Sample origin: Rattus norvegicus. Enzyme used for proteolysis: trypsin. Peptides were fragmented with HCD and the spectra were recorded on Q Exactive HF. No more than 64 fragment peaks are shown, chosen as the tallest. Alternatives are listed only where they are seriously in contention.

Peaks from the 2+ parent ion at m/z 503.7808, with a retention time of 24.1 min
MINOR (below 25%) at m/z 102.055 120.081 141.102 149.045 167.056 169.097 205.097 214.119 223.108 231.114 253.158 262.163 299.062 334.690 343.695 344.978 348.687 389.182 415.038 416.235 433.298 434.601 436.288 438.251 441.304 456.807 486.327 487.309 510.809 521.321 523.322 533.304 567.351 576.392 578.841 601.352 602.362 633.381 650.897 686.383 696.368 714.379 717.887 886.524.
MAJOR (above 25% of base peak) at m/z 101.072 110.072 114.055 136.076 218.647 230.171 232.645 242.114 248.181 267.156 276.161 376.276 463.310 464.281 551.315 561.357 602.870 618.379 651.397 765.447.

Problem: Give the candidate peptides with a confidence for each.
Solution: (+42.01)-AQFGGQK(+229.16) (99%)

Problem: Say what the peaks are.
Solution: Imm-Q (101.072); b1 (114.055); Imm-F (120.081); a2 (214.119); cleaved tag (230.171); b2 (242.114); y1 (376.276); b3 (389.182); y2-H2O (486.327); y2-NH3 (487.309); y3 (561.357); y4-NH3 (601.352); y4 (618.379); y5 (765.447)

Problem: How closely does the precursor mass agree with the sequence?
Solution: The theoretical value, m/z 503.7796, yields a relative error of +2.4 ppm.

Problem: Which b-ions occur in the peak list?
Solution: b1, b2 and b3.

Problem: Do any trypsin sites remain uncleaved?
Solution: Zero.

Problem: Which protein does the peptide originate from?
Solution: Cell division cycle and apoptosis regulator protein 1 (Ccar1, D4A2P1), residues 2 to 8; the same sequence is also encoded elsewhere (other genes: 1).